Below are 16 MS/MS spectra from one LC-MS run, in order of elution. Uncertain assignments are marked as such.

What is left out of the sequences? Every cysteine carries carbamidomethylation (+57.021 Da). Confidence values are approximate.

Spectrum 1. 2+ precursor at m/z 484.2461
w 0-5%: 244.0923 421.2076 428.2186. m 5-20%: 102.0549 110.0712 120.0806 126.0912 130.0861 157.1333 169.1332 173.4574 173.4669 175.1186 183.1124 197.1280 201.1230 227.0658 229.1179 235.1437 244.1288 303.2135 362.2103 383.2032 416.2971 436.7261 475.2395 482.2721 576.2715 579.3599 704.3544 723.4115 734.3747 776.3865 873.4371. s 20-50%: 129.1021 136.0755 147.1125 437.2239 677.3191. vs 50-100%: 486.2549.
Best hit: VYNTAEAAK via the M+1 peak
Probability: 0.55
Annotation: [(129.1021, "y1-H2O"), (136.0755, "imm. Y"), (147.1125, "y1"), (235.1437, "a2"), (130.0861, "y1-NH3"), (704.3544, "y7"), (475.2395, "p-NH3²⁺"), (201.1230, "y2-NH3"), (102.0549, "imm. E")]

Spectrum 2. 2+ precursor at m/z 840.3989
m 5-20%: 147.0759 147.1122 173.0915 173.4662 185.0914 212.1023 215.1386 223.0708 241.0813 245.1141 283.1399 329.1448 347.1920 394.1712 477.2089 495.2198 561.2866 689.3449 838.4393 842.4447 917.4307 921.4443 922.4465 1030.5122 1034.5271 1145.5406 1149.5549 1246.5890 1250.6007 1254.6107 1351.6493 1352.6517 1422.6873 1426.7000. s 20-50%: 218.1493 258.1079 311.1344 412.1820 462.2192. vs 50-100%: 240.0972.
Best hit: EQATTDLNNEVDEAK via the M+3 peak
Probability: 0.85
Annotation: [(240.0972, "b2-H2O"), (311.1344, "b3-H2O"), (258.1079, "b2"), (462.2192, "y4"), (218.1493, "y2"), (412.1820, "b4-H2O"), (147.1122, "y1"), (561.2866, "y5"), (241.0813, "b2-NH3"), (173.0915, "internal AT"), (347.1920, "y3"), (329.1448, "b3")]

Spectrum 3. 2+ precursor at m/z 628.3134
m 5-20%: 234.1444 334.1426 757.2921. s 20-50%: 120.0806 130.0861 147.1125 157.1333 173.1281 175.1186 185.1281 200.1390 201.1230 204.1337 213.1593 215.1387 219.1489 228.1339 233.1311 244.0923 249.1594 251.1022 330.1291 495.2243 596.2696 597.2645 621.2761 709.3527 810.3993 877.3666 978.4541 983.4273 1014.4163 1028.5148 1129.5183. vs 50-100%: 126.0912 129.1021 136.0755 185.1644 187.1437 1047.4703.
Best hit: VDDLTITGGM[+15.9949]SK via the M+3 peak
Probability: 0.99
Annotation: [(129.1021, "y1-H2O"), (596.2696, "y6"), (810.3993, "y8"), (147.1125, "y1"), (330.1291, "b3"), (709.3527, "y7"), (130.0861, "y1-NH3"), (495.2243, "y5"), (234.1444, "y2")]

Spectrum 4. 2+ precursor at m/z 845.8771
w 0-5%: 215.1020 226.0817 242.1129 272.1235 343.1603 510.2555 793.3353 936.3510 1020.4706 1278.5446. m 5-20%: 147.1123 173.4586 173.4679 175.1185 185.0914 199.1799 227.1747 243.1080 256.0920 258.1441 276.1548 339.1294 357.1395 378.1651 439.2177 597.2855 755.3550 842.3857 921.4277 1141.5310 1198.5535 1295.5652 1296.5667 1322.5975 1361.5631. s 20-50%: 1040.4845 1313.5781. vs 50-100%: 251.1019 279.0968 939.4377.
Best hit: none found

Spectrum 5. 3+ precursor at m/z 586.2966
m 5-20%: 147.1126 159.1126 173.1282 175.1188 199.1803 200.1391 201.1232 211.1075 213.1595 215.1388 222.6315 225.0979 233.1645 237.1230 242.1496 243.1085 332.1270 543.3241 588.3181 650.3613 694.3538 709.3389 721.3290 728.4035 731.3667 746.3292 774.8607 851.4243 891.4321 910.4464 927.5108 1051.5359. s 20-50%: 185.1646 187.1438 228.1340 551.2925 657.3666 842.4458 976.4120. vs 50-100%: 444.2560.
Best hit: VQIDHVQNEGSALSMK via the M+1 peak
Probability: 0.40
Annotation: [(228.1340, "b2"), (147.1126, "y1"), (200.1391, "a2"), (211.1075, "b2-NH3")]

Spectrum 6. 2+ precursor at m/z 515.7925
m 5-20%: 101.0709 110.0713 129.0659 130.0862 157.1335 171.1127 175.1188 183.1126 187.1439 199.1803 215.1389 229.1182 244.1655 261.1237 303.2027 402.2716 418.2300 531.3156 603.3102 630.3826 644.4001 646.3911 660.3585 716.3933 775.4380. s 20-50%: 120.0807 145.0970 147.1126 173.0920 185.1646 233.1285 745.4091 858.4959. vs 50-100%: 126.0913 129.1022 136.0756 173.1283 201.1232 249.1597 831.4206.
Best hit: LGTVDLDAVK
Probability: 0.60
Alternative assignments: ATEVAVEALK (prob. 0.05)
Annotation (top candidate): [(129.1022, "y1-H2O"), (147.1126, "y1"), (130.0862, "y1-NH3"), (244.1655, "a3"), (171.1127, "b2"), (660.3585, "y6")]

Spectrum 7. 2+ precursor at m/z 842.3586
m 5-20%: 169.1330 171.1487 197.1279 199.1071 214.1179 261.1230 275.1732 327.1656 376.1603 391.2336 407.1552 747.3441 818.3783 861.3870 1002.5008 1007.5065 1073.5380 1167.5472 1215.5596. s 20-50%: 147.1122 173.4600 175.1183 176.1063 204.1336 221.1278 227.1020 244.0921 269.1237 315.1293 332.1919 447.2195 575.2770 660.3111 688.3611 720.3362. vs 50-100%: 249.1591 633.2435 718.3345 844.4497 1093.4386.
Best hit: YIDGAAPYEAPCYGH
Probability: 0.50
Annotation: [(633.2435, "y5"), (1093.4386, "y9"), (249.1591, "a2"), (244.0921, "internal DGA"), (315.1293, "internal DGAA"), (376.1603, "y3")]

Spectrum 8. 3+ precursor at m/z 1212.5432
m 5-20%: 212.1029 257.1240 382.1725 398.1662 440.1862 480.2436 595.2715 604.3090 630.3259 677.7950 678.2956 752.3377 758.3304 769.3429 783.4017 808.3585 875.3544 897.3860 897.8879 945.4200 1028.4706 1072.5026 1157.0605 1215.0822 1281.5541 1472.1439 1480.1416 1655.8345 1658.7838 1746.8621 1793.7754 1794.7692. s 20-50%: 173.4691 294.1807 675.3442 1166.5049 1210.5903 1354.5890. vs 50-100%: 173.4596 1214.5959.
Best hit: LYQQAAPQGDPNAQGSVDPNGGNPGGDGNVYDADFK via the M+2 peak
Probability: 0.90
Annotation: [(1354.5890, "y13"), (675.3442, "b6"), (294.1807, "y2"), (1794.7692, "y18+i"), (897.8879, "y18²⁺+i"), (678.2956, "y13²⁺+i"), (480.2436, "y4"), (1028.4706, "y9"), (398.1662, "internal PQGD"), (1281.5541, "y26²⁺"), (758.3304, "y6"), (595.2715, "y5"), (897.3860, "y18²⁺"), (677.7950, "y13²⁺"), (1793.7754, "y18"), (1480.1416, "y30²⁺"), (257.1240, "internal AQG"), (440.1862, "internal PNGGN"), (1072.5026, "b10"), (212.1029, "internal PGG"), (604.3090, "b5")]

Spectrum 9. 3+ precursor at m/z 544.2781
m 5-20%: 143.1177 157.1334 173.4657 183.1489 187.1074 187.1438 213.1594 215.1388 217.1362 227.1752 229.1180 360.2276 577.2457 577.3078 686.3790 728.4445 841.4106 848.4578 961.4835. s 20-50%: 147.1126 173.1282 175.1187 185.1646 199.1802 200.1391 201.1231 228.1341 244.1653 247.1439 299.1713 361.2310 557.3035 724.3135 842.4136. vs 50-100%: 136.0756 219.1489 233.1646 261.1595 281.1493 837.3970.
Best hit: HIELNTSEFPLGDR via the M+3 peak
Probability: 0.35
Annotation: [(247.1439, "b4²⁺"), (557.3035, "y5"), (175.1187, "y1")]

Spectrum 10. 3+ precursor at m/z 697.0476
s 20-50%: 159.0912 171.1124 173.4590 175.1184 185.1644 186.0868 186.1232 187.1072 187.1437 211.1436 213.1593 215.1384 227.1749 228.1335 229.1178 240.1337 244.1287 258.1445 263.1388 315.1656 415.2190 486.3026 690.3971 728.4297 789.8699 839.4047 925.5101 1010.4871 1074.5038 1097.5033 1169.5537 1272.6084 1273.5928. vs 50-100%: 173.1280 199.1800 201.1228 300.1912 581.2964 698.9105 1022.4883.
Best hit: SGVSPDNHLVEIIEIPNKK
Probability: 0.55
Annotation: [(486.3026, "y4"), (244.1287, "b3"), (728.4297, "y6")]

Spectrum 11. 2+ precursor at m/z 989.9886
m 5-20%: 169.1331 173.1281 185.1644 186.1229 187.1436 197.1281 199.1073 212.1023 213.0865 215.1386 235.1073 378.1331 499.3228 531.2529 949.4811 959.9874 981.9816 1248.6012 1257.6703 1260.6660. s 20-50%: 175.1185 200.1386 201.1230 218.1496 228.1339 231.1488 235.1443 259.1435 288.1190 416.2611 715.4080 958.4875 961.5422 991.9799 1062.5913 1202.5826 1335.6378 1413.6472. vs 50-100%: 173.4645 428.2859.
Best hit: EM[+15.9949]TLNDGHTFVALDQIR via the M+3 peak
Probability: 0.75
Annotation: [(175.1185, "y1"), (416.2611, "y3"), (1062.5913, "y9"), (961.5422, "y8"), (715.4080, "y6"), (213.0865, "b2-CH4SO"), (378.1331, "b3")]

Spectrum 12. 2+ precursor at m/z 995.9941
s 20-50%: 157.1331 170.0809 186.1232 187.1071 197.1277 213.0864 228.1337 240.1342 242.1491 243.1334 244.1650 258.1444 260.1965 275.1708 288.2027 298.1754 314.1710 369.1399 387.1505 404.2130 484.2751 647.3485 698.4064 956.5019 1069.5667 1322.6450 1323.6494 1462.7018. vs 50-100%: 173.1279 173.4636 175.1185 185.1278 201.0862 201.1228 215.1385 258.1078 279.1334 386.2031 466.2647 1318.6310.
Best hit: IAEGEAVSIEDEDLIEQK via the M+3 peak
Probability: 0.85
Annotation: [(1318.6310, "y11"), (386.2031, "y3-H2O"), (258.1078, "internal AEG"), (185.1278, "b2"), (258.1444, "y2-NH3"), (387.1505, "internal AEGE"), (404.2130, "y3"), (314.1710, "b3"), (157.1331, "a2"), (484.2751, "internal LIEQ"), (275.1708, "y2")]

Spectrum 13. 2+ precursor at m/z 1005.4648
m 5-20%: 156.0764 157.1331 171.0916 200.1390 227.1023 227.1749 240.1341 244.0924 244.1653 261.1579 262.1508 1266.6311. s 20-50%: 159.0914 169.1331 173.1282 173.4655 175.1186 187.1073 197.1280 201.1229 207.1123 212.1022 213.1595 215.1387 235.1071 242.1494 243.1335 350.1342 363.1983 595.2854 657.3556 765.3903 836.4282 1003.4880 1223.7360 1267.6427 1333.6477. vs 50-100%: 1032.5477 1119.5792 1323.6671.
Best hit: SFDTSM[+15.9949]GFSPVAGITMSTR via the M+2 peak
Probability: 0.99
Annotation: [(1119.5792, "y11"), (1032.5477, "y10"), (1323.6671, "y13"), (175.1186, "y1"), (836.4282, "y8"), (765.3903, "y7"), (595.2854, "y5"), (215.1387, "internal IT"), (363.1983, "y3"), (242.1494, "internal AGI"), (207.1123, "a2"), (197.1280, "internal PV"), (350.1342, "b3"), (169.1331, "internal PV-CO"), (235.1071, "b2")]

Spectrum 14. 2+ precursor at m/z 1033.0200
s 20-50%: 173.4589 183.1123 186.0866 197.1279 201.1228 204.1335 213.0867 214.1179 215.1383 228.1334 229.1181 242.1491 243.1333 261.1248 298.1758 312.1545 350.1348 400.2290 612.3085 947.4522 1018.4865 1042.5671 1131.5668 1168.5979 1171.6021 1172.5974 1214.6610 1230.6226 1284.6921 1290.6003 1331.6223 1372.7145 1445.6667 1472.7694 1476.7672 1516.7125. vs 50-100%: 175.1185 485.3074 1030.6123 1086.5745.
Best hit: EGYLETSIEYGLSHPQIK via the M+1 peak
Probability: 0.90
Annotation: [(485.3074, "y4"), (350.1348, "b3"), (1172.5974, "y10+i"), (1171.6021, "y10"), (1042.5671, "y9"), (1472.7694, "y13"), (1284.6921, "y11")]

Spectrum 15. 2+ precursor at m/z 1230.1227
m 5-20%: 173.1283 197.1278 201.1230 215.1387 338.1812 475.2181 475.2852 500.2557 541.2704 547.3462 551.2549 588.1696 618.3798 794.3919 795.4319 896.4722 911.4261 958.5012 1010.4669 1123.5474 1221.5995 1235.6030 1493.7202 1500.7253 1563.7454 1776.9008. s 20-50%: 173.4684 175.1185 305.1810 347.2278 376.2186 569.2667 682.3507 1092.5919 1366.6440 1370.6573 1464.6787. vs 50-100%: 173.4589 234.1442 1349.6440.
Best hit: TTAASHILYNYMPVYDATVISK via the M+1 peak
Probability: 0.99
Annotation: [(234.1442, "y2"), (682.3507, "b7"), (569.2667, "b6"), (1092.5919, "y10"), (1366.6440, "b12"), (347.2278, "y3"), (795.4319, "b8"), (551.2549, "b6-H2O"), (475.2181, "internal PVYD"), (1235.6030, "b11"), (201.1230, "internal TV"), (958.5012, "b9"), (1500.7253, "y13"), (173.1283, "internal TV-CO"), (541.2704, "a6"), (1776.9008, "y15"), (197.1278, "internal PV"), (618.3798, "y6"), (547.3462, "y5"), (338.1812, "internal SHI"), (896.4722, "y8")]

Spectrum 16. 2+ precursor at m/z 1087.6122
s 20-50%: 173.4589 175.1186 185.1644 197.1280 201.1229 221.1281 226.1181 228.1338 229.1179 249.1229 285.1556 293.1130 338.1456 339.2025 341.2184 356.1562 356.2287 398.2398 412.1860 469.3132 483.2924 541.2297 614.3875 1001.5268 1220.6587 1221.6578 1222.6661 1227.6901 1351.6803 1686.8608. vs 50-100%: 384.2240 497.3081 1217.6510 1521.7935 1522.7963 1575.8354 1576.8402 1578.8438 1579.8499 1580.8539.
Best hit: IVAGVGVPQITAIYDAASVAQK via the M+3 peak
Probability: 0.55
Alternative assignments: VLARRGPLGSAAPGAPEAAGSLR (prob. 0.15)
Annotation (top candidate): [(1576.8402, "y15+i"), (497.3081, "b6"), (1575.8354, "y15"), (341.2184, "b4"), (469.3132, "a6"), (185.1644, "a2")]

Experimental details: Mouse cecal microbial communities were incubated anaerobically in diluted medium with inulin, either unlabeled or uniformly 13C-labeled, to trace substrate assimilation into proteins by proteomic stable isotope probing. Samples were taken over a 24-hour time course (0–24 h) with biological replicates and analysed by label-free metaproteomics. The protein sample was treated with trypsin for digestion. MS instrument: Orbitrap Fusion | fragmentation: HCD.